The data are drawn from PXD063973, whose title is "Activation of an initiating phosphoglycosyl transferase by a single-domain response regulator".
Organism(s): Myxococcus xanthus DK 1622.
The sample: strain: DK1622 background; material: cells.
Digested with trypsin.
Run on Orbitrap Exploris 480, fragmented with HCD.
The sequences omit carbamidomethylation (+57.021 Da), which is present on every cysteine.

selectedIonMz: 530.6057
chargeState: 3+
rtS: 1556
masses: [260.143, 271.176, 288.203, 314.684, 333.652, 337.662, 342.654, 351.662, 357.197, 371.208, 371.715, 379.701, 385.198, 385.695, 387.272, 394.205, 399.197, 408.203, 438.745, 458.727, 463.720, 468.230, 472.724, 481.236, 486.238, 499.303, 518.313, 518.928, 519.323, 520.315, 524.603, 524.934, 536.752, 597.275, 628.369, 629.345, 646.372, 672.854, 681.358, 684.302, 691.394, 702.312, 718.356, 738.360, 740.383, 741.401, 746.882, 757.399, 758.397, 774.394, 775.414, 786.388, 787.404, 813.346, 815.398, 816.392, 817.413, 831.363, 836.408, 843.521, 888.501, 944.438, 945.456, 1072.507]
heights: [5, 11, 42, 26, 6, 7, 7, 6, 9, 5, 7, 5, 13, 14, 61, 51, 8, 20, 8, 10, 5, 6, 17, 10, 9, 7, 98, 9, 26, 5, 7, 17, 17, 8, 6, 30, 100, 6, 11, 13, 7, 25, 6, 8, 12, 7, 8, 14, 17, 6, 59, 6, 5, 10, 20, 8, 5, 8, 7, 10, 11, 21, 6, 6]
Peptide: PMKESELEQMVLR - 99%
Calculated mass: 1588.7953 Da; Precursor mass error: -0.0 ppm; Cleavages seen: 10 of 12; Source protein: Lipoprotein (MXAN_2525, Q1D9C9); Position in protein: 131-143; Observed mass: 1588.795 Da
Fragment assignments: {"y5": 646.372, "y4": 518.313, "y3": 387.272, "y6": 775.414, "y2": 288.203, "y5-17": 629.345, "b6": 702.312, "b8": 944.438, "b7": 815.398, "b7^2+": 408.203, "b9^2+": 536.752, "b8^2+": 472.724, "precursor-17^3+": 524.934, "y6-18": 757.399, "b6-18": 684.302, "y7": 888.501, "y2-17": 271.176, "y11^2+": 681.358, "b3": 357.197, "b4": 486.238, "y12^2+": 746.882, "b7-18^2+": 399.197, "y12-17^2+": 738.360, "precursor-18^3+": 524.603, "b6-18^2+": 342.654, "b6^2+": 351.662, "b4-18": 468.230, "b9": 1072.507, "b8-18^2+": 463.720, "y6-17^2+": 379.701, "internal MK": 260.143, "a7": 787.404}